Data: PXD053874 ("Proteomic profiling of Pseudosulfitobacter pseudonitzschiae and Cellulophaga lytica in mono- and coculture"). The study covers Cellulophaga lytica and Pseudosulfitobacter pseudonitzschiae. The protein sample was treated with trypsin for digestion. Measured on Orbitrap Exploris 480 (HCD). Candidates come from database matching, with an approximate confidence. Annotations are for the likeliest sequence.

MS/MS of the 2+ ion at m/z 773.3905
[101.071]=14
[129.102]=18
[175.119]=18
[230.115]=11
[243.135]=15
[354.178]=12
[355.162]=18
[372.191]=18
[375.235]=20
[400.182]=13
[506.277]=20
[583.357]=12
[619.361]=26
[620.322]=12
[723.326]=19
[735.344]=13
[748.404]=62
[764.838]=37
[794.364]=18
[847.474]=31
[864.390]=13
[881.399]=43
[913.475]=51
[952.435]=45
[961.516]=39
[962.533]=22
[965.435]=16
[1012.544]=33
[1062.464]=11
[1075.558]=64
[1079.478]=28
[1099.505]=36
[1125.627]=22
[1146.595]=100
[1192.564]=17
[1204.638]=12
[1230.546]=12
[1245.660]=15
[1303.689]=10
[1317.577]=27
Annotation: 175.119 y1 +R, 375.235 y3 +SI, 506.277 y4 +M, 619.361 y5 +L, 748.404 y6 +E, 847.474 y7 +V, 961.516 y8 +N, 1075.558 y9 +N, 1146.595 y10 +A, 1245.660 y11 +V, 400.182 b5, 101.071 a2, 372.191 a5, 243.135 internal EL
Likeliest peptide: GAN[Deamidated]GVANNVELMSIR
How sure: 90%
Lower-ranked matches: none
PTMs: deamidation on N3 | Molecular formula: C63H108N20O23S | Monoisotopic mass: 1544.7617 Da | Bonds covered: 10 of 14 | Protein match: Peptidase S8 and S53 subtilisin kexin sedolisin (Celly_1303, F0RH90) | Order not shown by the fragments: G1-G4, S13-I14